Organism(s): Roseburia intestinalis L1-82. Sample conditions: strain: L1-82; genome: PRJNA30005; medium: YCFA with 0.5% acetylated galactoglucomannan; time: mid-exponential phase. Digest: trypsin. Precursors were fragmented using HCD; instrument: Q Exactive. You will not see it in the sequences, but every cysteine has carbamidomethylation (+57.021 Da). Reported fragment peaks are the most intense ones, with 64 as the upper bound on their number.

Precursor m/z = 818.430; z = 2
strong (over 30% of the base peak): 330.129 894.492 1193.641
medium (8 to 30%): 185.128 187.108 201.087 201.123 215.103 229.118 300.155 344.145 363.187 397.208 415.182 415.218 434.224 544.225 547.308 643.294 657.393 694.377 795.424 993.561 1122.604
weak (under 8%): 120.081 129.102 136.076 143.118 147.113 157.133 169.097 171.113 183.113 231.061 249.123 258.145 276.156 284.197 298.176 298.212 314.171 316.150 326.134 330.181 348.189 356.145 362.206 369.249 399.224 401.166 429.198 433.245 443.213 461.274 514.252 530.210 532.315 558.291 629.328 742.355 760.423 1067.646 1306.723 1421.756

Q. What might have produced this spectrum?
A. VDDIAEVVTFLASEK (almost certain, 99%)

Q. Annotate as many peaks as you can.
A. y1 147.113, y2 276.156, y3 363.187, y4 434.224, y5 547.308, y6 694.377, y7 795.424, y8 894.492, y9 993.561, y10 1122.604, y11 1193.641, y12 1306.723, y13 1421.756, b2 215.103, b3 330.129, b4 443.213, b5 514.252, b6 643.294, b7 742.355, y1-H2O 129.102, y2-H2O 258.145, a2 187.108, a4 415.218, int. IA-CO 157.133, int. VT-H2O 183.113, int. IA 185.128, int. AE 201.087, int. VT 201.123, int. DI 229.118, int. DD 231.061, int. TF 249.123, int. DIA 300.155, int. IAE 314.171, int. VTF-H2O 330.181, int. DDI 344.145, int. VTF 348.189, int. TFL 362.206, int. AEVV 399.224, int. DDIA 415.182, int. DIAE 429.198, int. TFLA 433.245, int. VTFL 461.274, F immonium 120.081

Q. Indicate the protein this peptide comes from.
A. 3-oxoacyl-[acyl-carrier-protein] reductase (fabG, C7G5L0), residues 215 to 229.

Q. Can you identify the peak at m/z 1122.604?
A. That peak, m/z 1122.604, is y10: the last 10 residues (EVVTFLASEK), charge 1+.

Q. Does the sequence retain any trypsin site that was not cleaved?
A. No missed sites.

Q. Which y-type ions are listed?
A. y1, y2, y3, y4, y5, y6, y7, y8, y9, y10, y11, y12 and y13.